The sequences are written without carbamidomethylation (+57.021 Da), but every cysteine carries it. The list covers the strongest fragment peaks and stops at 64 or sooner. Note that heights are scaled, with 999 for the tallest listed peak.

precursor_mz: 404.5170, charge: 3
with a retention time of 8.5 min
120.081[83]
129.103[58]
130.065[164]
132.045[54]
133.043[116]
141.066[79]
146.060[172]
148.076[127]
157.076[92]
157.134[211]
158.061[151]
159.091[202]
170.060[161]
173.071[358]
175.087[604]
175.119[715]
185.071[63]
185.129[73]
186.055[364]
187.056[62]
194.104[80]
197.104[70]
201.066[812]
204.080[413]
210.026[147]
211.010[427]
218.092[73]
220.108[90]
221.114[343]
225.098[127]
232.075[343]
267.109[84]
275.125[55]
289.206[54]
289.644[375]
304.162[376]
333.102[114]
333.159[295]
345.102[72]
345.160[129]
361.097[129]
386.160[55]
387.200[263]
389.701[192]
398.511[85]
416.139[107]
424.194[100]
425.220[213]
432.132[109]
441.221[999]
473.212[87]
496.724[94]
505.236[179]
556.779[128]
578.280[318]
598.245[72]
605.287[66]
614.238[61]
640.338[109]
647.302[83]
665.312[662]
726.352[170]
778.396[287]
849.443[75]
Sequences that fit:
1) W(+15.99)CALSHHER | 90%
Elemental formula: C51H74N18O15S; Calculated monoisotopic mass: 1210.5302 Da; Precursor mass error: -0.8 ppm; Matched intensity: 61%; Protein: Serotransferrin (TF, P02787); Organism: Homo sapiens; Residues whose order the peaks leave open: none
Explained peaks: 441.22 (y3) | 175.12 (y1) | 665.31 (y5) | 175.09 (a1) | 204.08 (int. CA-CO) | 304.16 (y2) | 289.64 (y4^2) | 221.11 (y3^2) | 232.08 (int. CA) | 578.28 (y4) | 333.16 (y5^2) | 778.40 (y6) | 425.22 (y7^2) | 157.13 (int. AL-CO) | 159.09 (imm(W)) | 389.70 (y6^2) | 505.24 (y8^2) | 345.16 (int. CAL) | 225.10 (int. SH) | 133.04 (imm(C(cam))) | 416.14 (b3-H2O) | 424.19 (y3-NH3) | 496.72 (y8-NH3^2) | 398.51 (precursor-H2O^3) | 267.11 (int. HE) | 647.30 (y5-H2O) | 185.13 (int. AL) | 345.10 (b2-H2O) | 197.10 (int. SH-CO) | 275.13 (int. HH)

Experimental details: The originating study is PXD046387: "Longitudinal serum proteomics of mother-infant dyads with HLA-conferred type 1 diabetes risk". The sample originates from Homo sapiens. Peptides were produced with trypsin as the protease. The peptide ions were fragmented by HCD; the mass spectrometer was Q Exactive HF.